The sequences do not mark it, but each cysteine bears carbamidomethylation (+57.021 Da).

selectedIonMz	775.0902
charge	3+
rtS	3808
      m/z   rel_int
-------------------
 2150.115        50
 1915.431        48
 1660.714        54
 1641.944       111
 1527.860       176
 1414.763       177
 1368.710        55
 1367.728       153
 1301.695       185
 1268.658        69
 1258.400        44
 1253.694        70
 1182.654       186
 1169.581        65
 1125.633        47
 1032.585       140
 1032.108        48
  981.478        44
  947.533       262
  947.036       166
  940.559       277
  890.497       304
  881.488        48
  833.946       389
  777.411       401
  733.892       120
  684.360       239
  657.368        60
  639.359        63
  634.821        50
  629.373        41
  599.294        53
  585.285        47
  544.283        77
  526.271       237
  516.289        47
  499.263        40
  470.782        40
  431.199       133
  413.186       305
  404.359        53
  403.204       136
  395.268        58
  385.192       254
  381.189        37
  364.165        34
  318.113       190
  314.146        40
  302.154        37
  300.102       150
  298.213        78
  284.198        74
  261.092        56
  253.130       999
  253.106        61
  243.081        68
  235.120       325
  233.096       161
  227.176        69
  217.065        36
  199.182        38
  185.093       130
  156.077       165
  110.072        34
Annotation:
* 156.08 = y1 +H
* 253.13 = y2 +P
* 381.19 = y3 +Q
* 599.29 = y5 +AF
* 981.48 = y8 +RPE
* 1169.58 = y10 +TS
* 585.29 = y10++
* 1268.66 = y11 +V
* 634.82 = y11++
* 1367.73 = y12 +V
* 684.36 = y12++
* 733.89 = y13++ +V
* 777.41 = y14++ +S
* 833.95 = y15++ +L
* 890.50 = y16++ +L
* 947.04 = y17++ +L
* 261.09 = b2 +EM
* 318.11 = b3 +G
* 431.20 = b4 +L
* 544.28 = b5 +L
* 657.37 = b6 +L
* 235.12 = y2-H2O
* 364.17 = y3-NH3
* 881.49 = y16-H2O++
* 243.08 = b2-H2O
* 300.10 = b3-H2O
* 413.19 = b4-H2O
* 526.27 = b5-H2O
* 639.36 = b6-H2O
* 233.10 = a2
* 403.20 = a4
* 516.29 = a5
* 629.37 = a6
* 199.18 = int(LL-CO)
* 227.18 = int(LL)
* 284.20 = int(GLL)
* 298.21 = int(VVV)
* 302.15 = int(MGL)
* 110.07 = imm H
* 947.53 = y17++ iso1
Top hit: EMGLLLLSVVVTSRPEAFQPH
Est. probability: 99%
Mods: none
Formula: C105H171N27O30S
Calculated monoisotopic mass: 2322.2406 Da
Precursor error: +3.5 ppm
Backbone bonds with an ion: 15 of 20
Species: Homo sapiens
Observed mass: 2322.249 Da
Order not fixed by the main ion series: E1-M2, T12-S13, R14-E16, A17-F18

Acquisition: Organism: Homo sapiens. Tandem mass spectra were obtained by HCD.